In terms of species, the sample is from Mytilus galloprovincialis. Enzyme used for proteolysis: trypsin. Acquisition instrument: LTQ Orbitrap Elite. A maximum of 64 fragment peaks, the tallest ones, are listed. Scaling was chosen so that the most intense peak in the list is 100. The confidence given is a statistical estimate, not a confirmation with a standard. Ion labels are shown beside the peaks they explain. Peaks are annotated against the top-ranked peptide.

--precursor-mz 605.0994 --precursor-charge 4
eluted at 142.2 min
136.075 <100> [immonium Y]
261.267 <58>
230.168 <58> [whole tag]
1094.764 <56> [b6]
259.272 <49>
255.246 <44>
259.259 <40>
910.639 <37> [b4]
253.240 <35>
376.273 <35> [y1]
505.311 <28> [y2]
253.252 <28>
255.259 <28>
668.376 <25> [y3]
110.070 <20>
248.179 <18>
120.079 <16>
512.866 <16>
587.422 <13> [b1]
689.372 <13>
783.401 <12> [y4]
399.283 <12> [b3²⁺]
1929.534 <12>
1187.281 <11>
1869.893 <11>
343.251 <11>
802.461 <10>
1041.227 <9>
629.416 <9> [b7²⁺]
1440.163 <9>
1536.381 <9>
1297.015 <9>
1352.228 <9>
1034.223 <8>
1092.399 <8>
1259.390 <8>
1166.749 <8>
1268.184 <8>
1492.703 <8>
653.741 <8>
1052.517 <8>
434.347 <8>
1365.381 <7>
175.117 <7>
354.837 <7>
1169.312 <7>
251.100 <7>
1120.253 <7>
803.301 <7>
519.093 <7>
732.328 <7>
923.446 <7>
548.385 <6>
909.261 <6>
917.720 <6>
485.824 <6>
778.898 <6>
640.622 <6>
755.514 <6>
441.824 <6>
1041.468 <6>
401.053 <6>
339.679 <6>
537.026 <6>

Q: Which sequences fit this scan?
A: [TMT6plex]-K[TMT6plex]PLIIAYYDVDYEK[TMT6plex]
ID confidence: firm, 99%